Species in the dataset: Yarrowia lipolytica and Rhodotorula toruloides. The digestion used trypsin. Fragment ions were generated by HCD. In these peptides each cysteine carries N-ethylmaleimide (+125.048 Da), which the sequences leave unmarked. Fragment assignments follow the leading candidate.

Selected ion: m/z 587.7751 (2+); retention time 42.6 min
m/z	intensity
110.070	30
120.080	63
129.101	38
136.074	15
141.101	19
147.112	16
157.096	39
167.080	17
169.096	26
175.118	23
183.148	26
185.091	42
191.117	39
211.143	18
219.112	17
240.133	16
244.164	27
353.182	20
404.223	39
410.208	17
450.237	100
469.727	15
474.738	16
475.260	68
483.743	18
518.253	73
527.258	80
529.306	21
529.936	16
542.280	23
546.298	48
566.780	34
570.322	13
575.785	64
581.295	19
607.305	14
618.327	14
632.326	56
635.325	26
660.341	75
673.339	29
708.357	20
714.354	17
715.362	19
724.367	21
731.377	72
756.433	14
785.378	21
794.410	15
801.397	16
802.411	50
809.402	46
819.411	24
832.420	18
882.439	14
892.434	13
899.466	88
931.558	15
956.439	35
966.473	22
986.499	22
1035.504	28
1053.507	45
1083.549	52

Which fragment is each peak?
Imm-F at 120.080, y1-H2O at 129.101, y1 at 147.112, a2 at 191.117, b2 at 219.112, y2 at 244.164, y5 at 607.305, y6 at 708.357, y7 at 809.402, y8-CH4SO at 892.434, y8 at 956.439

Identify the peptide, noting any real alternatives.
AFM(ox)TTDTFPK
P(correct): 0.99
Runners-up: none
Apparently also in the isolation window: KPGHAGSPSFSPLPSPAANAATQR, 4+, precursor 587.30. Ions: y1 at 175.118, y3 at 404.223, y4 at 475.260, y5 at 546.298, b7 at 635.325, y6 at 660.341, y7 at 731.377, y8 at 802.411, b9 at 819.411, y9 at 899.466, b10 at 966.473, y10 at 986.499, b11 at 1053.507, y11 at 1083.549